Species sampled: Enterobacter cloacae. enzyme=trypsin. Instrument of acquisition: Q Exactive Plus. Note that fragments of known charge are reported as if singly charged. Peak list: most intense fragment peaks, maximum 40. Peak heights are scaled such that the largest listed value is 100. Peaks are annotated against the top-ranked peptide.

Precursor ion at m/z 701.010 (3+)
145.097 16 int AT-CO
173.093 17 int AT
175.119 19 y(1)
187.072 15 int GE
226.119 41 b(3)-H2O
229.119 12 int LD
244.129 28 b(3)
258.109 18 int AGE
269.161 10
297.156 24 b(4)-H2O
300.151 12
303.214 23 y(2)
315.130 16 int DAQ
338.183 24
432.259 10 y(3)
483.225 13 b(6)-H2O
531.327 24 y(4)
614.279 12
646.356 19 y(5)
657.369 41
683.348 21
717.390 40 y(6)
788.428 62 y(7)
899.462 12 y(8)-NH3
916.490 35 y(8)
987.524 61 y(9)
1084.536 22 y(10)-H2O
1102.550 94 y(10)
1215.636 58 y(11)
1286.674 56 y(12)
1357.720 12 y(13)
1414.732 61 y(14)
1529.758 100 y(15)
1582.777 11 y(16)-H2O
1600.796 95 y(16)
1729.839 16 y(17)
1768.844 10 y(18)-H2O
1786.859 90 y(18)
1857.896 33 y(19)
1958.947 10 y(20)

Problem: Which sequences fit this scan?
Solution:
- AATAGEAN[Deamidated]GAALDAQAADVEKR, probability 0.95

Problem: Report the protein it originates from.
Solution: Fumarate reductase flavoprotein subunit (frdA, A0A7H8U9Y7), residues 415 to 436.